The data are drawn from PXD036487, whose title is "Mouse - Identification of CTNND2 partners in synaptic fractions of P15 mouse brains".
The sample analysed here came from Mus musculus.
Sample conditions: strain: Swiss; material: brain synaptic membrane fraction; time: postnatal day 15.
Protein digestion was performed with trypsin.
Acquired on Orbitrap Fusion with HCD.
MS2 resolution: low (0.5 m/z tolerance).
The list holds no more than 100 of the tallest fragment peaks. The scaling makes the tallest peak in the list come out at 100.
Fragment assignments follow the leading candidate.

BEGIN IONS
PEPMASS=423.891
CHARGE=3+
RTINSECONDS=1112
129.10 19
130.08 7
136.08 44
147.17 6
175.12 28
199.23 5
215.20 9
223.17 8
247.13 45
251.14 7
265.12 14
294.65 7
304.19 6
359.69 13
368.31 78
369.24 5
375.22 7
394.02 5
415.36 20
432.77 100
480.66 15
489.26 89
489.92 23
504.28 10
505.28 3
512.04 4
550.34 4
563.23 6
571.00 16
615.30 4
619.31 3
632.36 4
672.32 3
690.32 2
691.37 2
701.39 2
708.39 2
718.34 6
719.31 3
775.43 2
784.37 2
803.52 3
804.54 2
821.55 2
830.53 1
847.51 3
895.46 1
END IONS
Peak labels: y1+ +R at 175.12 | y2+ +E at 304.19 | y4++ +RK at 294.65 | y5++ +F at 368.31 | y6++ +E at 432.77 | y7++ +L at 489.26 | y8++ +Y at 571.00 | y3-NH3+ at 415.36 | a2+ at 265.12 | y5-NH3++ or y5-H2O++ at 359.69 | y7-H2O++ or y7-NH3++ at 480.66 | immonium Y at 136.08
Best candidate: EYLEFRKER (very high, 99%)
Modified residues: none | Monoisotopic mass: 1268.6513 Da | Matched intensity: 66% | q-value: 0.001 | Protein: Protein NipSnap homolog 1 (Nipsnap1, O55125) | Residues the ladder does not order: R6-K7